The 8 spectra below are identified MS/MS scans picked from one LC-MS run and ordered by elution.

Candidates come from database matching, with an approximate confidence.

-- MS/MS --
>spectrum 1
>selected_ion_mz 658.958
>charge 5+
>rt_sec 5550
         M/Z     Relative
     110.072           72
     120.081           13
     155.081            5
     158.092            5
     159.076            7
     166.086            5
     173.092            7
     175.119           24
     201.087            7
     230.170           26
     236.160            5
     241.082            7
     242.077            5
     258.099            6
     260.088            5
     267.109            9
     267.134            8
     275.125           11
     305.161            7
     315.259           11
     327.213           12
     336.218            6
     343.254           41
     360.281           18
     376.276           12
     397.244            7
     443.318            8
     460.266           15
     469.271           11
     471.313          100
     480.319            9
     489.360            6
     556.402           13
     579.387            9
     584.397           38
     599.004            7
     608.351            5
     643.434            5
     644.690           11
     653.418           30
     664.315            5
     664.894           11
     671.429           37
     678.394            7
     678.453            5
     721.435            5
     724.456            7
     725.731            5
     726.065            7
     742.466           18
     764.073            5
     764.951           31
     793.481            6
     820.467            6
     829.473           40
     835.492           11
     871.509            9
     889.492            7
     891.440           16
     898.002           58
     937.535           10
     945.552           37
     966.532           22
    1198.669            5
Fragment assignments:
m/z 471.31: b2+
m/z 110.07: immonium H
m/z 898.00: y16++
m/z 343.25: b1+
m/z 829.47: y15++
m/z 584.40: b3+
m/z 671.43: b4+
m/z 945.55: y9+
m/z 764.95: y14++
m/z 653.42: b4-H2O+
m/z 230.17: tag ion
m/z 175.12: y1+
m/z 966.53: y17++
m/z 742.47: b5+
m/z 556.40: a3+
m/z 120.08: immonium F
m/z 275.13: internal HH
m/z 644.69: y17+++
m/z 315.26: a1+
m/z 664.89: y12++
m/z 871.51: b6+
m/z 267.11: internal HE
m/z 443.32: a2+
m/z 726.07: y20+++ isotope
m/z 173.09: internal AE-CO
m/z 159.08: internal SA
m/z 889.49: y16-NH3++
m/z 201.09: internal AE
m/z 678.39: y6+
m/z 305.16: y2-NH3+
m/z 599.00: y16+++
m/z 724.46: b5-H2O+
m/z 820.47: y15-H2O++
m/z 1198.67: y11-NH3+
m/z 608.35: y11++
m/z 721.44: y13++
m/z 242.08: internal DGS-H2O
m/z 764.07: y21+++
m/z 643.43: a4+
m/z 158.09: y1-NH3+
m/z 725.73: y20+++
m/z 155.08: internal PG
m/z 260.09: internal DGS
Leading candidate: (+229.16)-LQLSAEEDGSVHHESILNRPGLGSIVFR with an M+1 precursor (almost certain, 99%)
Modifications: a TMT 6/10/11-plex tag on the N-terminus
Theoretical neutral mass: 3288.7418 Da
Explained intensity: 81%
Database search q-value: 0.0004
Taxon: Homo sapiens

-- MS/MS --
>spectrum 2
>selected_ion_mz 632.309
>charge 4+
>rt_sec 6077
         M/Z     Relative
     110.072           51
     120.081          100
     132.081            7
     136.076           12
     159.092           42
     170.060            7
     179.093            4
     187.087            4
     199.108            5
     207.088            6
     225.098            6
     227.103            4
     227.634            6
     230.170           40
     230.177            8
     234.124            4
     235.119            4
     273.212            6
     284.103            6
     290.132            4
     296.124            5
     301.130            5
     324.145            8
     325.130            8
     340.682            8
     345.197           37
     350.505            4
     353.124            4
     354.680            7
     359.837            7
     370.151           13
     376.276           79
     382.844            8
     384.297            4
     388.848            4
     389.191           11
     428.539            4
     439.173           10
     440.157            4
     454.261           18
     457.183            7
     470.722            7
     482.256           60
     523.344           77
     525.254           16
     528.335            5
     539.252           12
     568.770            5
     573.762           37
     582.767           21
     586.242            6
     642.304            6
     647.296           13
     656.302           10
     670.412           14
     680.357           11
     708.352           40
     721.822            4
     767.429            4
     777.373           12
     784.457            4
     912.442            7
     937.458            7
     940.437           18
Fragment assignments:
m/z 120.08: immonium F
m/z 376.28: y1+
m/z 523.34: y2+
m/z 482.26: b2+
m/z 110.07: immonium H
m/z 159.09: immonium W
m/z 708.35: b4+
m/z 230.17: tag ion
m/z 573.76: b8-H2O++
m/z 345.20: b1+
m/z 582.77: b8++
m/z 454.26: a2+
m/z 940.44: b6+
m/z 670.41: y3+
m/z 647.30: b9-H2O++
m/z 370.15: internal S(-18.01)YH
m/z 777.37: b5+
m/z 136.08: immonium Y
m/z 539.25: b7++
m/z 680.36: a4+
m/z 389.19: b5++
m/z 656.30: b9++
m/z 457.18: internal S(-18.01)YHS
m/z 359.84: b7+++
m/z 354.68: b4++
m/z 912.44: a6+
m/z 470.72: b6++
m/z 207.09: internal HS-H2O
m/z 225.10: internal HS
m/z 199.11: internal PE-CO
m/z 296.12: internal PES(-18.01)
m/z 301.13: internal YH
m/z 235.12: internal HP
m/z 767.43: y4-NH3+
m/z 227.10: internal PE
m/z 721.82: b10++
m/z 388.85: b8+++
m/z 784.46: y4+
Leading candidate: (+229.16)-DHPES(-18.01)YHSFMWNNFFK(+229.16) (highly likely, 90%)
Modifications: a TMT 6/10/11-plex tag on the N-terminus, dehydration on S5 and a TMT 6/10/11-plex tag on K16
Theoretical neutral mass: 2525.1992 Da
Explained intensity: 83%
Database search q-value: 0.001
Taxon: Homo sapiens

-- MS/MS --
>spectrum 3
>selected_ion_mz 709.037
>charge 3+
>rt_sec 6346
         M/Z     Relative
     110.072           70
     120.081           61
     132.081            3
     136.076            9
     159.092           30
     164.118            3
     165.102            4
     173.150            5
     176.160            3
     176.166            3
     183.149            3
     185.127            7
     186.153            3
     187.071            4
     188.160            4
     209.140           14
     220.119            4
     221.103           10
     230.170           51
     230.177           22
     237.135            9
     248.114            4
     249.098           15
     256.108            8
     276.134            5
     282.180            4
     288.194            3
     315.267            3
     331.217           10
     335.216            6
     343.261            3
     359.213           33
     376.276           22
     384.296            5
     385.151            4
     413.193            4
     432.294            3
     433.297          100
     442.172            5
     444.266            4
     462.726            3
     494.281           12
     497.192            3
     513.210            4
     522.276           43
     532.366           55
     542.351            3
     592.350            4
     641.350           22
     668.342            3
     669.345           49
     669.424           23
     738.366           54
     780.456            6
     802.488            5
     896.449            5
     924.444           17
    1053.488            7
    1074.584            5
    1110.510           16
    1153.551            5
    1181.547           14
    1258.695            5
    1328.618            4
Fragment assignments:
m/z 433.30: y2+
m/z 110.07: immonium H
m/z 120.08: immonium F
m/z 532.37: y3+
m/z 738.37: b4+
m/z 230.17: tag ion
m/z 669.35: b3+
m/z 522.28: b2+
m/z 359.21: b1+
m/z 159.09: immonium W
m/z 669.42: y4+
m/z 376.28: y1+
m/z 641.35: a3+
m/z 924.44: b5+
m/z 1110.51: b7+
m/z 209.14: internal HV-CO
m/z 1181.55: b8+
m/z 494.28: a2+
m/z 331.22: a1+
m/z 237.14: internal HV
m/z 136.08: immonium Y
m/z 256.11: internal S(-18.01)W
m/z 1053.49: b6+
m/z 335.22: y4++
m/z 780.46: y5-NH3+
m/z 896.45: a5+
m/z 1153.55: a8+
m/z 276.13: internal FQ
m/z 442.17: internal S(-18.01)WEG
m/z 1328.62: b9+
m/z 413.19: internal FQH
m/z 385.15: internal S(-18.01)WE
m/z 187.07: internal EG
Leading candidate: (+229.16)-EYFS(-18.01)WEGAFQHVGK(+229.16) (highly likely, 90%)
Modifications: a TMT 6/10/11-plex tag on the N-terminus, dehydration on S4 and a TMT 6/10/11-plex tag on K14
Theoretical neutral mass: 2124.0835 Da
Explained intensity: 84%
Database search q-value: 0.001
Taxon: Homo sapiens

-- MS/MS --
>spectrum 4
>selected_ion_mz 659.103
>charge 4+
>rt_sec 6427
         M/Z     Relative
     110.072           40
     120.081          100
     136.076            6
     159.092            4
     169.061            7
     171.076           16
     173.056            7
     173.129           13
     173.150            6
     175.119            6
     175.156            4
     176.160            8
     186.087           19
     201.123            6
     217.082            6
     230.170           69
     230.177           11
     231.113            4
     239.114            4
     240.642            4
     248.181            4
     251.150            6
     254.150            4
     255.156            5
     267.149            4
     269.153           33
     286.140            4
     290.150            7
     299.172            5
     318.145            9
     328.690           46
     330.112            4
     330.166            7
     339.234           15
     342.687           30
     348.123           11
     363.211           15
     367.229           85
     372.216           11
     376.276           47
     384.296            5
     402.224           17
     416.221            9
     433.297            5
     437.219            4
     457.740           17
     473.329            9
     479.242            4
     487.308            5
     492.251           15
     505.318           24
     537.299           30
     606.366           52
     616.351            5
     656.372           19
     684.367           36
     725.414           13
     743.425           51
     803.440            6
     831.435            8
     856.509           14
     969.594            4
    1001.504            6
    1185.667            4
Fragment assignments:
m/z 120.08: immonium F
m/z 367.23: b1+
m/z 230.17: tag ion
m/z 606.37: y3+
m/z 743.43: y4+
m/z 376.28: y1+
m/z 110.07: immonium H
m/z 684.37: b4+
m/z 269.15: b3++
m/z 537.30: b3+
m/z 342.69: b4++
m/z 505.32: y2+
m/z 186.09: internal GQ
m/z 656.37: a4+
m/z 457.74: b6-H2O++
m/z 171.08: internal P(+15.99)G
m/z 363.21: y4-H2O++
m/z 339.23: a1+
m/z 856.51: y5+
m/z 725.41: y4-H2O+
m/z 173.13: internal SI-CO
m/z 348.12: internal MTD
m/z 372.22: y4++
m/z 318.15: internal P(+15.99)GF
m/z 416.22: b5++
m/z 831.44: b5+
m/z 330.17: internal TDL
m/z 803.44: a5+
m/z 251.15: internal IH
m/z 1001.50: b7-H2O+
m/z 201.12: internal SI
m/z 217.08: internal TD
m/z 299.17: internal IGQ
m/z 487.31: y2-H2O+
m/z 240.64: b2++
m/z 239.11: internal HT
m/z 330.11: internal MTD-H2O
m/z 969.59: y6+
m/z 1185.67: y8+
Leading candidate: (+229.16)-HP(+15.99)GFFTSIGQMTDLIHTEK(+229.16) (highly likely, 95%)
Modifications: a TMT 6/10/11-plex tag on the N-terminus, oxidation on P2 and a TMT 6/10/11-plex tag on K19
Theoretical neutral mass: 2632.3725 Da
Explained intensity: 81%
Taxon: Homo sapiens
Cleavage: one end was not made by the enzyme

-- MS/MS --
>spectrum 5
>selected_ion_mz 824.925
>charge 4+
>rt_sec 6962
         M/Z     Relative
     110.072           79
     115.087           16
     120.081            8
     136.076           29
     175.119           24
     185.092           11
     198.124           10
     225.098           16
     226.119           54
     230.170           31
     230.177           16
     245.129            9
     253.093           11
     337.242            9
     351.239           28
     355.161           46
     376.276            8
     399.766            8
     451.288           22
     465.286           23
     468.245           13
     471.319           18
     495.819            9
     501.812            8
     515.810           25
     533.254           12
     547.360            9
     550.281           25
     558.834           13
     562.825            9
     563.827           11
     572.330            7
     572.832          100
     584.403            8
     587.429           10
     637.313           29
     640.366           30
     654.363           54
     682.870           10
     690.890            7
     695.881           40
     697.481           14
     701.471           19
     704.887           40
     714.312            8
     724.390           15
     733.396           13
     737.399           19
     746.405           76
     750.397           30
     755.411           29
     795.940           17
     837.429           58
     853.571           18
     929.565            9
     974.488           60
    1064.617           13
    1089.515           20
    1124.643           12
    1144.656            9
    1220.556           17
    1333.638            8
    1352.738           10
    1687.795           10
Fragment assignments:
m/z 572.83: b6++
m/z 110.07: immonium H
m/z 746.41: b9-H2O++
m/z 974.49: y8+
m/z 837.43: y7+
m/z 654.36: b7++
m/z 226.12: internal PQ
m/z 355.16: internal PQE
m/z 695.88: b8-H2O++
m/z 704.89: b8++
m/z 230.17: tag ion
m/z 750.40: y6+
m/z 755.41: b9++
m/z 637.31: y5+
m/z 136.08: immonium Y
m/z 351.24: b2++
m/z 550.28: y4+
m/z 515.81: b5++
m/z 175.12: y1+
m/z 465.29: b4++
m/z 1089.52: y9+
m/z 701.47: b2+
m/z 795.94: b10-H2O++
m/z 1220.56: y10+
m/z 225.10: internal HS
m/z 468.25: internal PQEL
m/z 533.25: y4-NH3+
m/z 253.09: internal DH
m/z 185.09: internal SP
m/z 563.83: b6-H2O++
m/z 587.43: b1+
m/z 198.12: internal PQ-CO
m/z 1687.80: y14+
m/z 1144.66: b6+
m/z 929.57: b4+
m/z 245.13: internal PF
m/z 1333.64: y11+
m/z 399.77: b3++
m/z 120.08: immonium F
m/z 714.31: internal PQELMD
Leading candidate: (+229.16)-K(+229.16)NPMTNYTTVPQELMDHSISPFMR with an M+1 precursor (almost certain, 99%)
Modifications: a TMT 6/10/11-plex tag on the N-terminus and a TMT 6/10/11-plex tag on K1
Theoretical neutral mass: 3294.6605 Da
Explained intensity: 78%
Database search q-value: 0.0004
Taxon: Homo sapiens

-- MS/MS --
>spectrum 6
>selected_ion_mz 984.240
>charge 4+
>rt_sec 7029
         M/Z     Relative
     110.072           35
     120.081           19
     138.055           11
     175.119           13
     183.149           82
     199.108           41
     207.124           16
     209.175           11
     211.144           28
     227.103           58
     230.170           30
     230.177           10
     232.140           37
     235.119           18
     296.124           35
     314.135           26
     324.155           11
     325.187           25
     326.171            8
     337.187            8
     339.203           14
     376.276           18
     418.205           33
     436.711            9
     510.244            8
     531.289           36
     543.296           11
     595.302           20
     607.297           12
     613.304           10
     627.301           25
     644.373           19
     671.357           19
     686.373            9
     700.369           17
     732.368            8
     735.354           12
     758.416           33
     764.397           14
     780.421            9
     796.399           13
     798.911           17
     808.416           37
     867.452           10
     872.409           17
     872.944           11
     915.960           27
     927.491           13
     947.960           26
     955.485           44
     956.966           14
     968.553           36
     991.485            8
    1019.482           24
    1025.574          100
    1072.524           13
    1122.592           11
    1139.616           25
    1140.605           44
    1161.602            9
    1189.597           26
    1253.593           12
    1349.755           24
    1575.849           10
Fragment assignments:
m/z 1025.57: y10+
m/z 183.15: internal PI-CO
m/z 227.10: internal PE
m/z 955.49: b6-CH4SO+
m/z 199.11: internal PE-CO
m/z 808.42: b5-CH4SO+
m/z 232.14: y2+
m/z 968.55: y9+
m/z 531.29: y5+
m/z 110.07: immonium H
m/z 296.12: internal SPE-H2O
m/z 418.21: y4+
m/z 758.42: y7+
m/z 230.17: tag ion
m/z 211.14: internal PI
m/z 947.96: b14-H2O++
m/z 314.14: internal SPE
m/z 1189.60: b8-CH4SO+
m/z 1139.62: y11+
m/z 325.19: internal PLN
m/z 627.30: b8++
m/z 1349.76: y13+
m/z 1019.48: b6+
m/z 671.36: b4-CH4SO+
m/z 120.08: immonium F
m/z 644.37: y6+
m/z 235.12: internal PH
m/z 872.41: b5+
m/z 207.12: internal PH-CO
m/z 339.20: internal PIQ
m/z 956.97: b14++
m/z 796.40: b11++
m/z 175.12: y1+
m/z 735.35: b4+
m/z 1253.59: b8+
m/z 607.30: b3+
m/z 543.30: b3-CH4SO+
m/z 1122.59: y11-NH3+
m/z 324.16: internal PEP
m/z 1575.85: y15+
m/z 436.71: b5++
m/z 991.49: a6+
m/z 510.24: b6++
m/z 732.37: b10++
Leading candidate: (+229.16)-M(+15.99)TEQHFPHPIQSFSPESMPEPLNGPINILGEGR with an M+2 precursor (almost certain, 99%)
Modifications: a TMT 6/10/11-plex tag on the N-terminus and oxidation on M1
Theoretical neutral mass: 3930.9236 Da
Explained intensity: 80%
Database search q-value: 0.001
Taxon: Homo sapiens

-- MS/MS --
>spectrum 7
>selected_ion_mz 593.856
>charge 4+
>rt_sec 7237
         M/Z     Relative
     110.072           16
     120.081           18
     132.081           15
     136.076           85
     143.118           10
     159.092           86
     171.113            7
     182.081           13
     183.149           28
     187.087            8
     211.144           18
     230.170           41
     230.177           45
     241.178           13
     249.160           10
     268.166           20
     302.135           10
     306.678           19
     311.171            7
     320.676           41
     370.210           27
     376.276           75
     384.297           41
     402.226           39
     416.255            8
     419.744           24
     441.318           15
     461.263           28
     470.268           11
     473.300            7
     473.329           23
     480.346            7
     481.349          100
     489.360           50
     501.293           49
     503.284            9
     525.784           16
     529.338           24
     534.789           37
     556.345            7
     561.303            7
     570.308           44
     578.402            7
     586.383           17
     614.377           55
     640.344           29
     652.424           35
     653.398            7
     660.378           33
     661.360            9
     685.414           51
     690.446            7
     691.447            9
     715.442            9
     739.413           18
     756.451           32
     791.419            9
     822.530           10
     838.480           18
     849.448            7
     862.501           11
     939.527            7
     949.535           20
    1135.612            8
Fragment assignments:
m/z 136.08: immonium Y
m/z 376.28: y1+
m/z 489.36: y2+
m/z 570.31: b8++
m/z 320.68: b3++
m/z 230.17: tag ion
m/z 534.79: b7++
m/z 652.42: y3+
m/z 640.34: b3+
m/z 461.26: b6-H2O++
m/z 370.21: b4++
m/z 419.74: b5++
m/z 268.17: internal PLG
m/z 739.41: b4+
m/z 838.48: b5+
m/z 110.07: immonium H
m/z 525.78: b7-H2O++
m/z 470.27: b6++
m/z 302.14: internal TEA
m/z 822.53: y5+
m/z 503.28: b2+
m/z 661.36: b10-H2O++
m/z 561.30: b8-H2O++
m/z 939.53: b6+
Leading candidate: (+229.16)-C(+57.02)LHVVTEAVTPLGIYLK(+229.16) with an M+1 precursor (highly likely, 90%)
Modifications: a TMT 6/10/11-plex tag on the N-terminus, carbamidomethylation on C1 and a TMT 6/10/11-plex tag on K17
Theoretical neutral mass: 2370.3751 Da
Explained intensity: 43%
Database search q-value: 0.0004
Taxon: Homo sapiens

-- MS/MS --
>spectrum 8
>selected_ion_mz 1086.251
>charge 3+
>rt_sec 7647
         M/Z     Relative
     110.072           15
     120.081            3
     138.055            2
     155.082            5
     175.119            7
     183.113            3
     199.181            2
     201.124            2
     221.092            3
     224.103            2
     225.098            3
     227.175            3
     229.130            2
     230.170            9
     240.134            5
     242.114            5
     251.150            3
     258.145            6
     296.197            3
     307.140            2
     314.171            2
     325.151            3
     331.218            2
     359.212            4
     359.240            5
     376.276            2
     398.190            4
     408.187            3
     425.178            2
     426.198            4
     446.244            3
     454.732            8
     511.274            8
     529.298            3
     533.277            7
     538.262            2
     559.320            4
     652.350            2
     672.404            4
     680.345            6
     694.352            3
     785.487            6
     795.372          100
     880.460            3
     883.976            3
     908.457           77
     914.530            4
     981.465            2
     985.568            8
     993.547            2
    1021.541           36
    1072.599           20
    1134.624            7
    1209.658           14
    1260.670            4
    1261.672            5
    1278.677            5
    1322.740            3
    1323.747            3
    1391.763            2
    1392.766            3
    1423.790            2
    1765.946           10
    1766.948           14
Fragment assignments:
m/z 795.37: b5+
m/z 908.46: b6+
m/z 1021.54: b7+
m/z 1072.60: y10+
m/z 110.07: immonium H
m/z 1209.66: y11+
m/z 1766.95: y17+ isotope
m/z 1765.95: y17+
m/z 230.17: tag ion
m/z 985.57: y9+
m/z 175.12: y1+
m/z 1134.62: b8+
m/z 533.28: b3+
m/z 785.49: y7+
m/z 258.15: internal LSG
m/z 680.35: b4+
m/z 1278.68: b10+
m/z 359.24: y3+
m/z 242.11: internal PGS
m/z 155.08: internal PG
m/z 240.13: internal LSG-H2O
m/z 1261.67: b10-H2O+ isotope
m/z 359.21: b1+
m/z 672.40: y6+
m/z 1260.67: b10-H2O+
m/z 559.32: y5+
m/z 914.53: y8+
m/z 1323.75: y12+ isotope
m/z 120.08: immonium F
m/z 225.10: internal HS
m/z 1392.77: b11+ isotope
m/z 251.15: internal LH
m/z 446.24: b2+
m/z 1322.74: y12+
m/z 880.46: a6+
m/z 227.18: internal II
m/z 183.11: internal LS-H2O
m/z 199.18: internal II-CO
m/z 201.12: internal LS
m/z 652.35: a4+
m/z 1391.76: b11+
m/z 993.55: a7+
m/z 224.10: internal PGS-H2O
m/z 425.18: internal HSAE
m/z 331.22: a1+
m/z 229.13: y2-NH3+
m/z 1423.79: y13+
m/z 314.17: internal AEI
Leading candidate: (+229.16)-ESSFDIILSGLVPGSTTLHSAEILAEIAR with an M+1 precursor (highly likely, 90%)
Modifications: a TMT 6/10/11-plex tag on the N-terminus
Theoretical neutral mass: 3254.7601 Da
Explained intensity: 89%
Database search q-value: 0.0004
Taxon: Homo sapiens

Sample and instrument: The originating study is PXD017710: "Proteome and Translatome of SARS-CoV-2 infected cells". Organism(s): Homo sapiens. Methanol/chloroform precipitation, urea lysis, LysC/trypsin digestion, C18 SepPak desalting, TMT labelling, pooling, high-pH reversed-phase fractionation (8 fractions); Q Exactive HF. Conditions of this sample: run type: fraction series; material: cells; fraction: 7. Proteins were proteolysed with trypsin. Spectra were acquired by HCD fragmentation; the instrument was Q Exactive HF.